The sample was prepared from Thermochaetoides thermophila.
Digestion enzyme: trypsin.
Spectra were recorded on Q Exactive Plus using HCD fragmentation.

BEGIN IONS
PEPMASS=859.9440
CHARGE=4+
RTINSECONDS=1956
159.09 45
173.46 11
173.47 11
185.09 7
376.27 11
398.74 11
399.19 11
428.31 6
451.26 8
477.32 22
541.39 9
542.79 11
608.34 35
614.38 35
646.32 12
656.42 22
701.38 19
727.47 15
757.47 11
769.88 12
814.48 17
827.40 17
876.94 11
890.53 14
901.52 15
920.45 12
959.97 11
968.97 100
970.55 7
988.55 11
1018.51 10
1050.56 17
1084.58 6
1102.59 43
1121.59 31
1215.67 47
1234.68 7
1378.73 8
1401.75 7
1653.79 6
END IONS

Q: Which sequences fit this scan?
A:
  [+229.1629]-VVLDTGSSNLWVPSVDC[+57.0215]GSIAC[+57.0215]YLHTK[+229.1629] - 99%

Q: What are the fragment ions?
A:
968.97  y15++
1215.67  b10
159.09  W immonium
1102.59  b9
614.38  y3
1121.59  y7
477.32  y2
656.42  b4
1050.56  y6
814.48  b6
827.40  y12++
901.52  b7
727.47  y4
890.53  y5
646.32  y15+++
769.88  y11++
920.45  y14++
376.27  y1
876.94  y13++
988.55  b8
399.19  int(PSVD)
959.97  y15-H2O++
757.47  b5
1018.51  y16++
541.39  b3
1378.73  y10
1234.68  y8
185.09  int(PS)
1401.75  b11
970.55  b8-H2O
1653.79  y12
428.31  b2
1084.58  b9-H2O

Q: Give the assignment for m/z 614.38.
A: Peak at m/z 614.38, assigned y3: the last 3 residues (HTK), charge 1+.

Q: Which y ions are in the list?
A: y1, y2, y3, y4, y5, y6, y7, y8, y10, y11, y12, y13, y14, y15 and y16.